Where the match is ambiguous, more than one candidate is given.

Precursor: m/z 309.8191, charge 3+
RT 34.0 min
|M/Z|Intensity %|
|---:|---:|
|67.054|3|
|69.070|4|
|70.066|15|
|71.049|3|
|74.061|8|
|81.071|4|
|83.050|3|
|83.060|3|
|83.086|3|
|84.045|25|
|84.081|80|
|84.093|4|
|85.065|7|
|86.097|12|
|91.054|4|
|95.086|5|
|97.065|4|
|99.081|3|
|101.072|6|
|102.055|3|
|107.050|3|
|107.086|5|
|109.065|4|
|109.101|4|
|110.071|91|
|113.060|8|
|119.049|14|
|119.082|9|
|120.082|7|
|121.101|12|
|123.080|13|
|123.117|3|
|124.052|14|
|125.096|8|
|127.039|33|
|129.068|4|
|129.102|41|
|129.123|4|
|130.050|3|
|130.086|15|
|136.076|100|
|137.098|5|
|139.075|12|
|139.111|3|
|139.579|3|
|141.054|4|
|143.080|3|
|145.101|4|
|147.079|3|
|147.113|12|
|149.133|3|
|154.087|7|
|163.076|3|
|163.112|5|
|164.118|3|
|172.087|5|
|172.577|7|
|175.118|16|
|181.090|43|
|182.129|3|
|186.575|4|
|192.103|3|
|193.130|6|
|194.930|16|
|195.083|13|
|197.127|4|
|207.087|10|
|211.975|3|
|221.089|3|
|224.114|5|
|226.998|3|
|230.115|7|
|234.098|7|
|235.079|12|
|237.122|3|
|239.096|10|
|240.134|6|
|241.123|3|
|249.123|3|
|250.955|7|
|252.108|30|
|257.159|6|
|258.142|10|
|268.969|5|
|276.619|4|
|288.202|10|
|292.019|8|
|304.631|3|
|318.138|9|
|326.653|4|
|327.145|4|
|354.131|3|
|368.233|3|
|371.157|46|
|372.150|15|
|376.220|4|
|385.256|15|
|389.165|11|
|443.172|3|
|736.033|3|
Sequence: HNHYTQK
P(correct): 85%
Calculated monoisotopic mass: 926.4359 Da; Observed mass: 926.435 Da; Termini: one end was not made by the enzyme; Order not fixed by the main ion series: H1-N2
Annotation: y1(2+) = 74.061 | imm Q-NH3 = 84.045 | imm K-NH3 = 84.081 | imm Q = 101.072 | imm H = 110.071 | y1-H2O = 129.102 | y1-NH3 = 130.086 | imm Y = 136.076 | y1 = 147.113 | b3-NH3(2+) = 186.575 | a2 = 224.114 | b2-H2O = 234.098 | b2-NH3 = 235.079 | b2 = 252.108 | y2-NH3 = 258.142 | b4(2+) = 276.619 | b5-H2O(2+) = 318.138 | b5(2+) = 327.145 | b3-H2O = 371.157 | y3 = 376.220 | b3 = 389.165

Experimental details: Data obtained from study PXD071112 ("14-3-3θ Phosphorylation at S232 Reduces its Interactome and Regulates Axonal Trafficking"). The sample derives from Mus musculus. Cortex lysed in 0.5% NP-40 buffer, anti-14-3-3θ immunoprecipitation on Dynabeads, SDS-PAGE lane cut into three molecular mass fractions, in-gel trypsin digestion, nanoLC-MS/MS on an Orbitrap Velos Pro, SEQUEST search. The sample: material: cerebral cortex; genotype: Cre control; sex: male; time: 3 months of age; extract: anti-14-3-3θ immunoprecipitation. Proteolytic enzyme: trypsin. Fragmentation by HCD; spectra measured on LTQ Orbitrap Velos.